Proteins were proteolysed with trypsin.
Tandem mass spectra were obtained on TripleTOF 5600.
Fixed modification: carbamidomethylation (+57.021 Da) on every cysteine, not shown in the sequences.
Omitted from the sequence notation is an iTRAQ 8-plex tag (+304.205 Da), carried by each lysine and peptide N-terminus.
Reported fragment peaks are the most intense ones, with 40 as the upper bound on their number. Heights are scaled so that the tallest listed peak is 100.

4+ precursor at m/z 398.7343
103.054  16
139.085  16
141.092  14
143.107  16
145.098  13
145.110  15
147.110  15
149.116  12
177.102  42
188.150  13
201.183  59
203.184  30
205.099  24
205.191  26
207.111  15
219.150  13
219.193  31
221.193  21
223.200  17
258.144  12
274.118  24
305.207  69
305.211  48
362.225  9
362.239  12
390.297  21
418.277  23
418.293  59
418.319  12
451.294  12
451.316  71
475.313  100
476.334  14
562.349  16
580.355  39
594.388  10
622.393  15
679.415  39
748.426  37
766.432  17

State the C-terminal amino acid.
It is lysine (K).

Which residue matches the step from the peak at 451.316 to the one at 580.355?
Peak-to-peak difference 129.039; matches glutamate (E), residue mass 129.043.

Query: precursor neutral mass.
Taking the proton mass 1.00728 off the m/z and then multiplying by 4 gives 1590.908 Da.

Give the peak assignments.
{"whole tag": 305.211, "a1": 390.297, "b1": 418.293, "y1": 451.316, "b2": 475.313, "y2-H2O": 562.349, "y2": 580.355, "a3": 594.388, "b5-H2O": 748.426, "b5": 766.432}

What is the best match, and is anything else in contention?
IGFGSFVEK
Confidence: good, 95%
Competing matches: none close